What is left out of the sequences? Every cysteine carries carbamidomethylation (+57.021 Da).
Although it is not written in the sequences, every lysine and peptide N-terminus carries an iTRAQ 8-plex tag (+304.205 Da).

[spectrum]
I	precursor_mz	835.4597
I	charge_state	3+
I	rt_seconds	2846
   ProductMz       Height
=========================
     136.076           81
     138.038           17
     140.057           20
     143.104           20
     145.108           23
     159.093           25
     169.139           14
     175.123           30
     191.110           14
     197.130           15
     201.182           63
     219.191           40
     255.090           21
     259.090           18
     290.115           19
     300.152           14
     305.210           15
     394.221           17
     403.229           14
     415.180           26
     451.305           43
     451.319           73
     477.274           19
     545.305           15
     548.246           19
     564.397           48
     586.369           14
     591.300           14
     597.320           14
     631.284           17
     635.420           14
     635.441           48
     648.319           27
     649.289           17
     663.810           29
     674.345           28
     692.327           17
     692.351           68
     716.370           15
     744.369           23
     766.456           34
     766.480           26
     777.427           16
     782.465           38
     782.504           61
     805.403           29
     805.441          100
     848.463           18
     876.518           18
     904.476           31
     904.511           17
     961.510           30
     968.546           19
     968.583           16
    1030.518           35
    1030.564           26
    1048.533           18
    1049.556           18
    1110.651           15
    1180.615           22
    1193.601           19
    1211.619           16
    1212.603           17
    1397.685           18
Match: GDNTLVGSYLGEDIMALK
Match probability: 99%
Formula: C96[13C]14H182N26[15N]2O35S | Monoisotopic mass: 2503.3453 Da | Intensity explained: 37% | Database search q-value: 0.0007 | Precursor neutral mass: 2503.357 Da
What each peak is: 136.076: Imm-Y, 300.152: internal-LGE, 415.180: internal-LGED, 451.319: y(1)+, 564.397: y(2)+, 591.300: b(3)+, 635.441: y(3)+, 674.345: b(4)-H2O+, 692.351: b(4)+, 766.480: y(4)+, 805.441: b(5)+, 904.511: b(6)+, 961.510: b(7)+, 1030.564: b(8)-H2O+, 1193.601: b(9)-H2O+, 1211.619: b(9)+

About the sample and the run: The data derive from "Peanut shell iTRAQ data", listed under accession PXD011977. This one is from Arachis hypogaea. The sample: run type: fraction series; material: shell; extract: high-pH reversed-phase peptide fraction; itraq channels: mixed treatment conditions. Digestion enzyme: trypsin. The measurements were made on TripleTOF 5600.